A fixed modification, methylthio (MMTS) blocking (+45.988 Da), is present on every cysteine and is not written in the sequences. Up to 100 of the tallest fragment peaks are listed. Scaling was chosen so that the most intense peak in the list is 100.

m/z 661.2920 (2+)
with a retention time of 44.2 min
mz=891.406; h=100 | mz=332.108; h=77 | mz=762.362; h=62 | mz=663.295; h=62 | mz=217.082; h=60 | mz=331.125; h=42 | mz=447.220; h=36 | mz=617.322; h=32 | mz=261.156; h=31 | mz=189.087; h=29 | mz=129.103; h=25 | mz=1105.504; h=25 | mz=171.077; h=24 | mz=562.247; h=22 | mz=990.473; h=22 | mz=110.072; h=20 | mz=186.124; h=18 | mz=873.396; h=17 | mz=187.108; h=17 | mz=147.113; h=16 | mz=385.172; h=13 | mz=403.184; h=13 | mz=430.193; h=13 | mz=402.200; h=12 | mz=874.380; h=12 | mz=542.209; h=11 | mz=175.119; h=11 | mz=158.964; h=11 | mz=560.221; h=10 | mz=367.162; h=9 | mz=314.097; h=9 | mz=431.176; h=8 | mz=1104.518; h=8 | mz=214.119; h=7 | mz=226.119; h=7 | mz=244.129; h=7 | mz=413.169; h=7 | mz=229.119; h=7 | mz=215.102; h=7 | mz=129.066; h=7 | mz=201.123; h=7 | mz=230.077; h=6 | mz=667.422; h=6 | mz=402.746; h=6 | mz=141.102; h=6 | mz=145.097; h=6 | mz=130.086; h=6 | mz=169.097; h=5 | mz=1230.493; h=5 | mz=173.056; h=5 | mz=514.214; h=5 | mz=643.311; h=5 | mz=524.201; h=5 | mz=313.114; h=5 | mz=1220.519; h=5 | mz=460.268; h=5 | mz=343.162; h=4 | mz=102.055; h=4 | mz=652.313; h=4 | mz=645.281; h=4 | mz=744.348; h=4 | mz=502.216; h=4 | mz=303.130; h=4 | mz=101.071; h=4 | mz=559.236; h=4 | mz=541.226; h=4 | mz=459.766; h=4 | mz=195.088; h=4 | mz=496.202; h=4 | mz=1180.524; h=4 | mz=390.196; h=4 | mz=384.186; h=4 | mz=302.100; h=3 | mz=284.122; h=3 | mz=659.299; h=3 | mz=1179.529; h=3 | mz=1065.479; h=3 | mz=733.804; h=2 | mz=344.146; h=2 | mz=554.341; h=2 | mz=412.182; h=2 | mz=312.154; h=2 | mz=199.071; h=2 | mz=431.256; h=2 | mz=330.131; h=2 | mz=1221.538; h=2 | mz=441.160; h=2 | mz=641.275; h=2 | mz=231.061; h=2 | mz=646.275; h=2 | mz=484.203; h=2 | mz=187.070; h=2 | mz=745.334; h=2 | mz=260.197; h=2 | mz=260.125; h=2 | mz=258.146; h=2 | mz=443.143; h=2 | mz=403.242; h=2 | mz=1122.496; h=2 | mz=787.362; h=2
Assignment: TDN(deam)VEVTDGENK
Chance of being right: 0.98
Mods: deamidation on N3
Share of listed intensity explained: 67%
Cleavages seen: 11 of 11
From protein: PHD finger protein 3 (PHF3, Q92576)
Stretches of unproven order: none
Peak assignments: immonium E = 102.055 | y(1)-18 = 129.103 | y(1)-17 = 130.086 | y(1) = 147.113 | internal-DG = 173.056 | internal-GE = 187.070 | internal-N(deam)V-28 = 187.108 | a(2) = 189.087 | b(2)-18 = 199.071 | internal-VT = 201.123 | internal-N(deam)V = 215.102 | b(2) = 217.082 | internal-VE = 229.119 | internal-DN(deam) = 231.061 | y(2)-17 = 244.129 | y(2) = 261.156 | internal-DGE = 302.100 | b(3)-18 = 314.097 | internal-DN(deam)V = 330.131 | b(3) = 332.108 | internal-N(deam)VE = 344.146 | y(3) = 390.196 | a(4) = 403.184 | b(4)-18 = 413.169 | y(4)-17 = 430.193 | b(4) = 431.176 | y(4) = 447.220 | b(5)-18 = 542.209 | b(5) = 560.221 | y(5) = 562.247 | b(6)-18 = 641.275 | y(6)-18 = 645.281 | y(6) = 663.295 | y(7)-18 = 744.348 | y(7)-17 = 745.334 | y(7) = 762.362 | y(8)-18 = 873.396 | y(8)-17 = 874.380 | y(8) = 891.406 | y(9) = 990.473 | y(10) = 1105.504 | y(11) = 1220.519

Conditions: Sample source (organism): Homo sapiens. Recorded for this sample: strain: HEK293T; material: cells (anti-FLAG immunoprecipitate); time: 48 h after transfection. Proteins were subjected to digestion with trypsin. Instrument and fragmentation method: Q Exactive, HCD.